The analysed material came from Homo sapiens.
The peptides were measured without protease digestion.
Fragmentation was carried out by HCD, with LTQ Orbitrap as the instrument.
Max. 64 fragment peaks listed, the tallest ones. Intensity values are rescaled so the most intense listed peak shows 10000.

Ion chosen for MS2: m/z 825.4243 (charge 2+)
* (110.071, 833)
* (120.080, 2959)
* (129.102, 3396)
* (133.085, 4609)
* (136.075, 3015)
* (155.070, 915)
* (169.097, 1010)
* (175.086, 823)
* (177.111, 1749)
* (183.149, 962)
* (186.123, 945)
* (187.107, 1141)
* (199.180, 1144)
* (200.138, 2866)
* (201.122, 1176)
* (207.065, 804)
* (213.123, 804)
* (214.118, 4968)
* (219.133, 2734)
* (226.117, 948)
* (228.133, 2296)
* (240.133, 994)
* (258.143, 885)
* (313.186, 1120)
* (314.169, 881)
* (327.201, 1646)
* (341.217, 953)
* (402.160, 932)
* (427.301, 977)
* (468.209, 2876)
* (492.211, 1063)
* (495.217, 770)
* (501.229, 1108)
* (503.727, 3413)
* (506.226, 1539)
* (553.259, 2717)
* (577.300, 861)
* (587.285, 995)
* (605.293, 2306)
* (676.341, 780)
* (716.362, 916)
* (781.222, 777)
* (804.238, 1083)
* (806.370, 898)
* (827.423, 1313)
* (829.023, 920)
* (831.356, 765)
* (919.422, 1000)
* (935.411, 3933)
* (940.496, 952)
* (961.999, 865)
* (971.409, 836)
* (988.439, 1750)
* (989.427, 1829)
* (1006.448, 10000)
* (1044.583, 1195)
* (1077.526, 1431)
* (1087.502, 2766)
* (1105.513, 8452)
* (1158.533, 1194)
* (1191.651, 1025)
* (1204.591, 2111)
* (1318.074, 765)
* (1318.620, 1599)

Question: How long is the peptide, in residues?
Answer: 16 residues long.

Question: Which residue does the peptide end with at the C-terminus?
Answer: That is serine (S).

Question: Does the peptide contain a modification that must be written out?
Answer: Yes - oxidation on M5.

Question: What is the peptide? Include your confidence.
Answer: VSASM[Oxidation]ISNEAVVNILS (0.99)

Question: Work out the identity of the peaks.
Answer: 169.097 [b2-H2O], 186.123 [VN-CO internal], 187.107 [b2], 200.138 [NI-CO internal], 201.122 [y2-H2O], 214.118 [VN internal], 219.133 [y2], 228.133 [NI internal], 240.133 [b3-H2O], 258.143 [b3], 313.186 [VVN internal], 327.201 [VNI internal], 341.217 [NIL internal], 402.160 [SNEA internal], 492.211 [b5], 577.300 [a6], 587.285 [b6-H2O], 605.293 [b6], 806.370 [b8], 935.411 [b9], 940.496 [y9-H2O], 988.439 [b10-H2O], 989.427 [b10-NH3], 1006.448 [b10], 1077.526 [a11], 1087.502 [b11-H2O], 1105.513 [b11], 1204.591 [b12], 1318.620 [b13]

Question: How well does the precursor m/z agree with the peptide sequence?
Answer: Theoretical m/z = 825.4244, thus error = -0.1 ppm.

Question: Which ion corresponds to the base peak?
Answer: Ion b10 is the peak at m/z 1006.448: the first 10 residues (VSASMISNEA), charge 1+.

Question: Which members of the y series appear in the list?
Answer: y2.